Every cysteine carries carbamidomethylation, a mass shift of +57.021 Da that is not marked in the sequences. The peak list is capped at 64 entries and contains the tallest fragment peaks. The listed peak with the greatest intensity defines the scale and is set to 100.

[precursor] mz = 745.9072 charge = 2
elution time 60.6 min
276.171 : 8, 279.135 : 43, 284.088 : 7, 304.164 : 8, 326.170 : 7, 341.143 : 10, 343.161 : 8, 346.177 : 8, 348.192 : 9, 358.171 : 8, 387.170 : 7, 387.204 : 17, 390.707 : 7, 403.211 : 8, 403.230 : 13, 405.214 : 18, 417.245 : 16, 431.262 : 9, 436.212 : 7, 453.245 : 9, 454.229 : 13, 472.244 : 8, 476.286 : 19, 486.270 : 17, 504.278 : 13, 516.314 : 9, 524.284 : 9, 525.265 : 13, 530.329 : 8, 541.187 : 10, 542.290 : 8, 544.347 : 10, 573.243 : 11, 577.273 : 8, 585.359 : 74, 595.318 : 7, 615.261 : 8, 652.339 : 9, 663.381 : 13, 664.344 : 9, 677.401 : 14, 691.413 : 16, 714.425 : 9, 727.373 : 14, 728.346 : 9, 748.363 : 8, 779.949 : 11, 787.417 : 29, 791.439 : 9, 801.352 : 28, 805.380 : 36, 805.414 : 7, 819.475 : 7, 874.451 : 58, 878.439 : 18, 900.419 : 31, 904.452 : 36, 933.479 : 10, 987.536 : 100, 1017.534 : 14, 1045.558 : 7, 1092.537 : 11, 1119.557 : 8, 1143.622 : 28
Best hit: SLFGVLSSDPDIIK
Reliability: confident
Modified residues: none | Calculated monoisotopic mass: 1489.8028 Da | Precursor mass error: -2.0 ppm | Backbone bonds with an ion: 7 of 13 | Order not shown by the fragments: S1-F3, P10-K14
Peaks accounted for: 304.164 [int. FGV]; 326.170 [int. PDI]; 348.192 [b3]; 387.204 [b4-H2O]; 405.214 [b4]; 476.286 [a5]; 486.270 [b5-H2O]; 504.278 [b5]; 585.359 [y5]; 787.417 [y7]; 791.439 [b8]; 874.451 [y8]; 987.536 [y9]; 1143.622 [y11]

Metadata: Derived from Arabidopsis thaliana. Sample conditions: extract: IgG bead affinity purification, in-gel tryptic digest. Digestion protease: trypsin. Note that the instrument was maXis.